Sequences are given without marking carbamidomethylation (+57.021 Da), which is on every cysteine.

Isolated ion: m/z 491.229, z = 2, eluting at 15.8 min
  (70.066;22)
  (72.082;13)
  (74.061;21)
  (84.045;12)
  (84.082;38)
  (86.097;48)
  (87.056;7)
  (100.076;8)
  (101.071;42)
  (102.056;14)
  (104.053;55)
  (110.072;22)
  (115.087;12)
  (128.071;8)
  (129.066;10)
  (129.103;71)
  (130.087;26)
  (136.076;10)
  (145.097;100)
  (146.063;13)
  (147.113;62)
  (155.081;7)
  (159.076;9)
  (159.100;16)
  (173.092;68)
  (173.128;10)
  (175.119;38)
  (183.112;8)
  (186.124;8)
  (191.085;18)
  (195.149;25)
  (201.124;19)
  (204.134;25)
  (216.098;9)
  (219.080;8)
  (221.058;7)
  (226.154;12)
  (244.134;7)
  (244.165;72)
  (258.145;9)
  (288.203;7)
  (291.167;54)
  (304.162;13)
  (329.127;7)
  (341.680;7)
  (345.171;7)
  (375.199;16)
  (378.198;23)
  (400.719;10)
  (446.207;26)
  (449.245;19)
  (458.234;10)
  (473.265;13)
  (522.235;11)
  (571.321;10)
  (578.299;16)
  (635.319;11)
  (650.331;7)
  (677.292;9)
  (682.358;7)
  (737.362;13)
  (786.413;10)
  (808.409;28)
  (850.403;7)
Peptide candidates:
1. MSQIM[Oxidation]GGNK, firm
Modifications: oxidation on M5
Molecular formula: C38H68N12O14S2
Cleavages seen: 6 of 8
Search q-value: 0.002
Protein's organism: Caenorhabditis elegans
Precursor neutral mass: 980.443 Da
Peak annotations: 84.045 = Q-NH3 immonium, 84.082 = K-NH3 immonium, 86.097 = L/I immonium, 87.056 = N immonium, 101.071 = Q immonium, 104.053 = M immonium, 129.103 = y(1)-H2O, 130.087 = y(1)-NH3, 147.113 = y(1), 191.085 = a(2), 219.080 = b(2), 329.127 = b(3)-H2O, 375.199 = y(4), 446.207 = int. QIM[Oxidation]G, 458.234 = y(5)-CH4SO, 522.235 = y(5), 571.321 = y(6)-CH4SO, 635.319 = y(6), 786.413 = y(8)-CH4SO, 850.403 = y(8)

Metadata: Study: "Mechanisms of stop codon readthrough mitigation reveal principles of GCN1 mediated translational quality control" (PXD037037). Organisms in this study: Caenorhabditis elegans and Homo sapiens. Protease: trypsin. The instrument in this experiment was Q Exactive HF; ions were fragmented by HCD.